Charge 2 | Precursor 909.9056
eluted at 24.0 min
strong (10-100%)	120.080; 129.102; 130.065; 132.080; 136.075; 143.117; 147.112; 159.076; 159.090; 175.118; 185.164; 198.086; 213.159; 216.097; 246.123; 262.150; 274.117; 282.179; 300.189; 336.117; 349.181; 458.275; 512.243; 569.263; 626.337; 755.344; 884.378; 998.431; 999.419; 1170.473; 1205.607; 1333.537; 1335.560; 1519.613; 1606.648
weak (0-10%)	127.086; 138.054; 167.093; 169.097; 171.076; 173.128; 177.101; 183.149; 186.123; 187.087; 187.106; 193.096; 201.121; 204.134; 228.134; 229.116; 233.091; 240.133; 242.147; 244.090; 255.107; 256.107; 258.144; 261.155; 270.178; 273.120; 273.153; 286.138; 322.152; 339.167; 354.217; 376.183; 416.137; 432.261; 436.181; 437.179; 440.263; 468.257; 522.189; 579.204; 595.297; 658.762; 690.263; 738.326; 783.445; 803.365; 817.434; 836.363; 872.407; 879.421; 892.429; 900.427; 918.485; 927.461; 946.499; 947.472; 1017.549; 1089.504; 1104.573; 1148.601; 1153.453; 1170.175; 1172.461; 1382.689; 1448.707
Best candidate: LVSWYD[+57.0215]NEWGYSSR (90%)
Calculated monoisotopic mass: 1817.8009 Da; Mass error: -2.3 ppm; Explained intensity: 66%; Backbone bonds with an ion: 12 of 13; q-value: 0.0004
Ions assigned:
  175.12 y_1
  262.15 y_2
  349.18 y_3
  512.24 y_4
  569.26 y_5
  755.34 y_6
  884.38 y_7
  998.43 y_8
  1170.47 y_9
  1333.54 y_10
  1519.61 y_11
  1606.65 y_12
  213.16 b_2
  300.19 b_3
  1153.45 y_9-NH3
  658.76 y_10-NH3++
  282.18 b_3-H2O
  468.26 b_4-H2O
  803.37 b_6-H2O
  185.16 a_2
  169.10 int(VS-H2O)
  187.11 int(VS)
  216.10 int(NE-CO)
  244.09 int(NE)
  246.12 int(SW-CO)
  256.11 int(SW-H2O)
  274.12 int(SW)
  336.12 int(YD[+57.0215])
  416.14 int(D[+57.0215]NE)
  437.18 int(SWY)
  579.20 int(YD[+57.0215]NE)
  136.08 Imm-Y
  159.09 Imm-W

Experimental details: The biological source of the sample is Arabidopsis thaliana. The study looks for proteins that interact with QQS during Arabidopsis pollen development. Anther proteins from wild type and from plants overexpressing tagged QQS (35S:QQS-Flag or 35S:QQS-GFP) at flower stages 12-15 were immunoprecipitated with anti-Flag or GFP-Trap beads and analysed by mass spectrometry. Digestion of the proteins employed trypsin. Instrument = LTQ; fragmentation = HCD.